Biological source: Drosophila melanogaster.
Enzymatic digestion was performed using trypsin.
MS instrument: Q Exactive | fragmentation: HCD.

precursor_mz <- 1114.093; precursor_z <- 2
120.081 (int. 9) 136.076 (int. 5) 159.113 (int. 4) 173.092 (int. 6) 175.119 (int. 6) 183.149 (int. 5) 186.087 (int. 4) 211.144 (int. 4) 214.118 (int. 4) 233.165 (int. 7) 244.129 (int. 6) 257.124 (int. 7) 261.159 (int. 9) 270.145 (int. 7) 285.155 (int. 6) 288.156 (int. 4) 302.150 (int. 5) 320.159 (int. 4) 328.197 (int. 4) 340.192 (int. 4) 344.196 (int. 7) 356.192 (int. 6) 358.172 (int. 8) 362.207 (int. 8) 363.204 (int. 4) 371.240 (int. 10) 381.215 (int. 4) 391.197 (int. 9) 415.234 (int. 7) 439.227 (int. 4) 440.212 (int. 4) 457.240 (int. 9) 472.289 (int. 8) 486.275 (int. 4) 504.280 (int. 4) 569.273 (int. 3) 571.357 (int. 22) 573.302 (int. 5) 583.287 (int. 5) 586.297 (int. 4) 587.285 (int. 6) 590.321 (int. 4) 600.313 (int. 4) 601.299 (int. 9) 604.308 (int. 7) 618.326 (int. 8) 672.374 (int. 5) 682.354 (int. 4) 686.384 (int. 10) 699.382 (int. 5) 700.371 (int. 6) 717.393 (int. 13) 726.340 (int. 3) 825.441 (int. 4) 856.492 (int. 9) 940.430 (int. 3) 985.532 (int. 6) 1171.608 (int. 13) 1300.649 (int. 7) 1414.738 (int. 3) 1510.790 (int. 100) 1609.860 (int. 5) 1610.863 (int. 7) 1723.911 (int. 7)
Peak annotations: 120.081 is imm. F, 173.092 is int. TA, 175.119 is y1, 183.149 is int. PI-CO, 186.087 is int. AN, 211.144 is int. PI, 214.118 is int. NV, 233.165 is a2, 244.129 is int. TAA, 257.124 is int. AAN, 261.159 is b2, 285.155 is int. ANV, 302.150 is int. FTA-H2O, 320.159 is int. FTA, 344.196 is b3-H2O, 356.192 is int. AANV, 358.172 is int. TAAN, 362.207 is b3, 371.240 is y3, 391.197 is int. FTAA, 415.234 is b4-H2O, 472.289 is y4, 486.275 is b5-H2O, 504.280 is b5, 571.357 is y5, 600.313 is b6-H2O, 601.299 is b6-NH3, 618.326 is b6, 686.384 is y6, 699.382 is b7-H2O, 700.371 is b7-NH3, 717.393 is b7, 856.492 is y8, 985.532 is y9, 1171.608 is y10, 1300.649 is y11, 1510.790 is y13, 1609.860 is y14, 1610.863 is y14 13C, 1723.911 is y15
ID: IFTAANVPIEWEAVDVTPVR, 99%
Calculated monoisotopic mass: 2226.1685 Da
Backbone bonds with an ion: 14 of 19
Species: Drosophila melanogaster
Measured neutral mass: 2226.171 Da